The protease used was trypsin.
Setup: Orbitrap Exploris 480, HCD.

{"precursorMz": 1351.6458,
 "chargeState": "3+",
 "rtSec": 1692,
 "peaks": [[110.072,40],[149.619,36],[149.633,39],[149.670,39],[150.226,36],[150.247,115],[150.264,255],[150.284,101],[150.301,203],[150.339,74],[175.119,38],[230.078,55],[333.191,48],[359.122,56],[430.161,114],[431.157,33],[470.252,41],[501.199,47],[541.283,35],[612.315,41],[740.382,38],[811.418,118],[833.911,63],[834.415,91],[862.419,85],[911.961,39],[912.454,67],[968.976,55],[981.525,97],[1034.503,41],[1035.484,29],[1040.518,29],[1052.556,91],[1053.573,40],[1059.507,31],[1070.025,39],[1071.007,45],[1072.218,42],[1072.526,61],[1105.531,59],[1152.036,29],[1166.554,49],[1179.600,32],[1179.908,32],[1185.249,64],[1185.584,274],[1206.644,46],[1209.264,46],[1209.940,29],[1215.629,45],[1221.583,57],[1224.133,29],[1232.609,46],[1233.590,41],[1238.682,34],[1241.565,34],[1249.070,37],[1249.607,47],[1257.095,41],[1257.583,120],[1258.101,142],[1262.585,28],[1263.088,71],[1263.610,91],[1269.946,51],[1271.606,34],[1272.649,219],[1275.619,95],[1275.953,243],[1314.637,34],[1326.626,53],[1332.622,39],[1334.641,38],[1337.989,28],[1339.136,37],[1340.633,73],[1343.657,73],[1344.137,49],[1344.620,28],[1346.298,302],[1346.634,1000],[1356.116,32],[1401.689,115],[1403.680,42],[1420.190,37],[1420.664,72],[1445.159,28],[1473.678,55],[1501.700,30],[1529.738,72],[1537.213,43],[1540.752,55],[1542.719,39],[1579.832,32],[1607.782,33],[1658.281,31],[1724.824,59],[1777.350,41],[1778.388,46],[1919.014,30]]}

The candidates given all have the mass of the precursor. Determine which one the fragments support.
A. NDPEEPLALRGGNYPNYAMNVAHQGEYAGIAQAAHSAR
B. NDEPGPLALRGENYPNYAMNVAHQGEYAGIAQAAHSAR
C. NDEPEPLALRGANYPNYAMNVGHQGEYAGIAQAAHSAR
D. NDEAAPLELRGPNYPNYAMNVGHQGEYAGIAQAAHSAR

D - NDEAAPLELRGPNYPNYAMNVGHQGEYAGIAQAAHSAR. The b and y ions that match come to 17 for A, 18 for B, 25 for C and 27 for D.

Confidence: firm
Ion assignments: immonium H = 110.07; y(1) = 175.12; b(2) = 230.08; y(3) = 333.19; b(3) = 359.12; b(4) = 430.16; y(4) = 470.25; b(5) = 501.20; y(5) = 541.28; y(6) = 612.32; y(7) = 740.38; y(8) = 811.42; y(16)(2+) = 833.91; y(16)(2+) isotope = 834.42; y(17)(2+) = 862.42; y(18)(2+) = 911.96; y(19)(2+) = 968.98; y(10) = 981.53; y(20)(2+) = 1034.50; y(11) = 1052.56; y(21)(2+) = 1070.03; y(12) = 1215.63; y(24)(2+) = 1257.10; b(23)(2+) = 1262.59; b(23)(2+) isotope = 1263.09; b(12) = 1263.61; b(24)(2+) = 1326.63; b(25)-NH3(2+) = 1346.63; y(14) = 1401.69; y(15) = 1529.74; b(14) = 1540.75